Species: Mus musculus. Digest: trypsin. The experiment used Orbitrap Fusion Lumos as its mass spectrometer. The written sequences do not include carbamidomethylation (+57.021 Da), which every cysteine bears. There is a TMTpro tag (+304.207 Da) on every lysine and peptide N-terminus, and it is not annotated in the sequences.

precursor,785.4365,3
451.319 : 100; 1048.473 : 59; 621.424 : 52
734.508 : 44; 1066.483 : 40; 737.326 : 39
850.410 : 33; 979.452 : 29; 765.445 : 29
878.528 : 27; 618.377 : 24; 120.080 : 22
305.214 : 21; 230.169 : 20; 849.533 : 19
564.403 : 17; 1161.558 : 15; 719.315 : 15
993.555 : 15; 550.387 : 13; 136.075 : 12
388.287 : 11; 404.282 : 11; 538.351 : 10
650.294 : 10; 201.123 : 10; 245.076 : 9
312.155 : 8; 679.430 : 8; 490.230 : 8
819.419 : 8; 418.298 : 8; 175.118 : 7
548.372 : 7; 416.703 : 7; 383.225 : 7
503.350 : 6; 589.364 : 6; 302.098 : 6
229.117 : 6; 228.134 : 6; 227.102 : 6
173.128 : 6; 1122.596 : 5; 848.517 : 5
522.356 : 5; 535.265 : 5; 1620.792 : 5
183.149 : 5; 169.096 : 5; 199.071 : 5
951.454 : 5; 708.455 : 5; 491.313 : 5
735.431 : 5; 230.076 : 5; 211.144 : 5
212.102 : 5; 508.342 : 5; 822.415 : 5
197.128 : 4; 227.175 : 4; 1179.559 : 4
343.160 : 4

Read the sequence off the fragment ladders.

Charge 3+ and m/z 785.4365 put the neutral mass of the precursor at 2353.288 Da.

Beginning at water plus a proton (19.018), read the y ions from the C-terminus:
y1 451.319: +432.301 = K(+304.21)
y2 564.403: +113.084 = L/I
y3 621.424: +57.021 = G
y4 734.508: +113.084 = L/I
Going from the last y ion to the whole peptide (MH+): 1619.79 = a stretch that the mass alone does not identify

b series read N-terminus first; origin at a proton (1.007):
b2 535.265: +534.258 = a mass that would fit D + D, after taking off the terminal +304.21
b3 650.294: +115.029 = D
b4 737.326: +87.032 = S
b5 850.410: +113.084 = L/I
b6 979.452: +129.042 = E
b7 1066.483: +87.031 = S
b8 1179.559: +113.076 = L/I
b? 1620.792: +441.233 = a stretch that the mass alone does not identify

The steps fix <gap 534.258>DSLESL<gap 441.233>LGLK, where a mass stands for residues that they leave open. Any L could be I.

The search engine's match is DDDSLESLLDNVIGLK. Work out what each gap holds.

534.258 Da is [TMTpro]-DD, whose residues add up to 534.261.
441.233 Da is LDNV, whose residues add up to 441.222.
Total: 2353.287 Da calculated, 2353.288 Da from the precursor.

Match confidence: 99%
Matched peaks:
| m/z | ion |
|---|---|
| 451.32 | y1 |
| 564.40 | y2 |
| 621.42 | y3 |
| 734.51 | y4 |
| 535.27 | b2 |
| 650.29 | b3 |
| 737.33 | b4 |
| 850.41 | b5 |
| 979.45 | b6 |
| 1066.48 | b7 |
| 1179.56 | b8 |
| 1620.79 | b12 |
| 719.32 | b4-H2O |
| 1048.47 | b7-H2O |
| 1161.56 | b8-H2O |
| 822.42 | a5 |
| 951.45 | a6 |
| 173.13 | int. SL-CO |
| 201.12 | int. SL |
| 227.18 | int. LL |
| 229.12 | int. LD |
| 230.08 | int. DN |
| 343.16 | int. LDN |
| 305.21 | cleaved tag |
Likely co-fragmented peptide: VVDFIDEGVNIGLEVK (3+, m/z 785.45): b2 503.35, y2 550.39, b3 618.38, y3 679.43, b4 765.45, y5 849.53, b5 878.53, b6 993.56, b7 1122.60